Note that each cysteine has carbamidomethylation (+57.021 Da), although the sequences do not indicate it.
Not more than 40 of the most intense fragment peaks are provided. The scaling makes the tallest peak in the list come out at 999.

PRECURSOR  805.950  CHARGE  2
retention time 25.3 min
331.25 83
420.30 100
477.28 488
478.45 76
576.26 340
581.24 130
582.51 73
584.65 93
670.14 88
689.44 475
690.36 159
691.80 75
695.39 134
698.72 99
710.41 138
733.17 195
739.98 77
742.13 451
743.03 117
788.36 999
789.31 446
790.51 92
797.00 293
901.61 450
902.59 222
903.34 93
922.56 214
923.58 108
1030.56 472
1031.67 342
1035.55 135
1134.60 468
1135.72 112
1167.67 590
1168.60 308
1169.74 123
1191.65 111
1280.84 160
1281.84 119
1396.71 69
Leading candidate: KSDIHEIVLVGGSTR (prob. 99%)
Mods: none
Intensity explained: 90%
Source protein: Glucose-regulated protein 78, putative (Tb11.02.5450, Q384Q5)
Protein's organism: Trypanosoma brucei
Neutral mass: 1609.885 Da
Residues the ladder does not order: G12-R15
Matched peaks: 788.36: y8, 1167.67: y11, 477.28: y5, 689.44: y7, 1030.56: y10, 1134.60: b10, 742.13: y14^2, 901.61: y9, 789.31: y8 iso1, 1031.67: y10 iso1, 576.26: y6, 1168.60: y11 iso1, 797.00: precursor-18^2, 902.59: y9 iso1, 922.56: b8, 733.17: y14-18^2, 1280.84: y12, 690.36: y7 iso1, 710.41: b6, 1035.55: b9, 581.24: b5, 1281.84: y12 iso1, 1135.72: b10 iso1, 1191.65: b11, 923.58: b8 iso1, 420.30: y4, 698.72: y13^2, 584.65: y11^2, 331.25: b3, 478.45: y5 iso1

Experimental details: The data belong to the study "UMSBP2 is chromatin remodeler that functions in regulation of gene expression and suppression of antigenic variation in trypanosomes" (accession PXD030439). Sample: Trypanosoma brucei. Cell lysate passed over TbUMSBP2 affinity column; high-salt eluates separated by SDS-PAGE, bands excised and trypsin-digested; peptides analysed by LC-MS/MS on LTQ Orbitrap. Digestion of the proteins employed trypsin. Note that the data were acquired on LTQ Orbitrap with CID fragmentation. Fragment tolerance: 0.5 m/z.